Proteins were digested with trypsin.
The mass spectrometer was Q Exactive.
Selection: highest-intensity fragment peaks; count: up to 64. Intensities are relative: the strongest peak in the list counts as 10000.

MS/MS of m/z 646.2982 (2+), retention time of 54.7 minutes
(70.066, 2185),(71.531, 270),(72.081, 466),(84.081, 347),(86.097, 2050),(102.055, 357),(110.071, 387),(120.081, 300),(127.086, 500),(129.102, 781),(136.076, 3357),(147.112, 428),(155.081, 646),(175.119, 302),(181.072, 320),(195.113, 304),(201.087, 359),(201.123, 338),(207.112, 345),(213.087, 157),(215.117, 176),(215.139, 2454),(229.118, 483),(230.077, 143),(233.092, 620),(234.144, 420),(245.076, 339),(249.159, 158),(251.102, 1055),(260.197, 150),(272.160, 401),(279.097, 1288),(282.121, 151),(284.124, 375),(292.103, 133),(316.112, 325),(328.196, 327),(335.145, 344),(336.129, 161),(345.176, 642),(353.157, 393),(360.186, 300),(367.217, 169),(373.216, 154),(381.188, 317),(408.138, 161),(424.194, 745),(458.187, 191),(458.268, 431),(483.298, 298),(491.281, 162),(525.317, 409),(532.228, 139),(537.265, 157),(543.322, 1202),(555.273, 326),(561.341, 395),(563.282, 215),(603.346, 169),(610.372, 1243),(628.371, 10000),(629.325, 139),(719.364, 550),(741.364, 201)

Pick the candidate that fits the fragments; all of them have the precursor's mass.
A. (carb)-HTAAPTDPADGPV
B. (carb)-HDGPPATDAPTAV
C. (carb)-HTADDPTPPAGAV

A, that is, (carb)-HTAAPTDPADGPV.

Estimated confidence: 90%
Interpreted peaks: Imm-P 70.07; Imm-V 72.08; Imm-H 110.07; b1 181.07; y2 215.14; y3 272.16; b2 282.12; b3-H2O 335.15; b3 353.16; b4 424.19; y6-H2O 537.27; y6 555.27